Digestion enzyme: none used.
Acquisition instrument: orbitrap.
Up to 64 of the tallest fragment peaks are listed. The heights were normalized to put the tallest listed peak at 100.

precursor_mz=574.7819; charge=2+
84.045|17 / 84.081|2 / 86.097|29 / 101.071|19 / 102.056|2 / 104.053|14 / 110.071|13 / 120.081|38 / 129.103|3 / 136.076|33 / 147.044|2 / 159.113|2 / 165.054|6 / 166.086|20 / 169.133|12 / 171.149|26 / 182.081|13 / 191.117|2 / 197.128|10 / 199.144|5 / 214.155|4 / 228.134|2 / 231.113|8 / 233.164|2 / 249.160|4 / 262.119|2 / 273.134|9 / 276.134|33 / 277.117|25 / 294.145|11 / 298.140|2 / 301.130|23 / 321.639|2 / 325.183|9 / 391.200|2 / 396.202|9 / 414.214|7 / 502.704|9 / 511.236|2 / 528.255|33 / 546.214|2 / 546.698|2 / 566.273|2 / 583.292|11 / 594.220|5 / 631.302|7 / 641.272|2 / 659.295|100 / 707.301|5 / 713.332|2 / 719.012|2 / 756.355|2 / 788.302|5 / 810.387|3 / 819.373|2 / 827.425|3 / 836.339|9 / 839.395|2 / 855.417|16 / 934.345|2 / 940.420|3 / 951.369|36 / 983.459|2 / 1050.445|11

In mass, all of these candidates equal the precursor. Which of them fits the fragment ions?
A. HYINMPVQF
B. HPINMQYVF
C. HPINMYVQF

Choose A, HYINMPVQF. Number of matched b and y ions: 8 for A, 2 for B and 5 for C.

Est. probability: 0.99
Ion assignments: 84.045 is Imm-Q-NH3; 86.097 is Imm-L/I; 101.071 is Imm-Q; 104.053 is Imm-M; 110.071 is Imm-H; 120.081 is Imm-F; 136.076 is Imm-Y; 166.086 is y1; 169.133 is int PV-CO; 197.128 is int PV; 228.134 is int IN; 273.134 is a2; 276.134 is y2-H2O; 277.117 is y2-NH3; 294.145 is y2; 301.130 is b2; 321.639 is b5-NH3 2+; 391.200 is int YIN; 396.202 is b3-H2O; 414.214 is b3; 511.236 is b4-NH3; 528.255 is b4; 566.273 is precursor-NH3 2+; 631.302 is a5; 659.295 is b5; 756.355 is b6; 827.425 is a7; 855.417 is b7